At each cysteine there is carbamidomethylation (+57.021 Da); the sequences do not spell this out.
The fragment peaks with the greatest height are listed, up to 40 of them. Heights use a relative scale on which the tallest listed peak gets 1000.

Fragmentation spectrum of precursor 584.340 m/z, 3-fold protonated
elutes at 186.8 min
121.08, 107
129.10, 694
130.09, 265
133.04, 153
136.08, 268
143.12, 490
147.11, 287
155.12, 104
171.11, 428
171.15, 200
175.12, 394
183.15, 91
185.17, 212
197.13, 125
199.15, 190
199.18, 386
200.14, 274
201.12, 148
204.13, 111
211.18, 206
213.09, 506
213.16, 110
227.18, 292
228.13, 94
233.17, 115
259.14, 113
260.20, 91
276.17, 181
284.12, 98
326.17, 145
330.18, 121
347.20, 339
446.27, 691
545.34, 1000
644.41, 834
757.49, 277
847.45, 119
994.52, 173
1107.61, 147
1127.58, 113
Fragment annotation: y1 +R (175.12), y3 +AT (347.20), y4 +V (446.27), y5 +V (545.34), y6 +V (644.41), y7 +L (757.49), b2 +FK (276.17), b7 (847.45), b8 +F (994.52), b9 +L (1107.61), y3-NH3 (330.18), internal-LG-CO (143.12), internal-LG (171.11), internal-VV-CO (171.15), internal-LV-CO (185.17), internal-VV (199.15), internal-LL-CO (199.18), internal-LV (213.16), internal-LL (227.18), imm(C(cam)) (133.04)
ID: FKLLGQCFLVVVATR
ID confidence: fairly confident
Mods: only the fixed ones | Elemental formula: C82H135N21O19S | Bond coverage: 8 of 14 | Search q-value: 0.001 | Peptide ends: one end was not made by the enzyme | Stretches of unproven order: F1-K2, L3-C7, A13-T14

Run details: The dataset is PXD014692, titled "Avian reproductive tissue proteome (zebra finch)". Species of origin: Taeniopygia guttata. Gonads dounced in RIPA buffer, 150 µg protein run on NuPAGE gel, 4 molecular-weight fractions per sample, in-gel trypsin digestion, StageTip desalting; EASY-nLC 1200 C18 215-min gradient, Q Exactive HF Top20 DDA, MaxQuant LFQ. Proteolysis was carried out with trypsin. MS/MS fragmentation: HCD.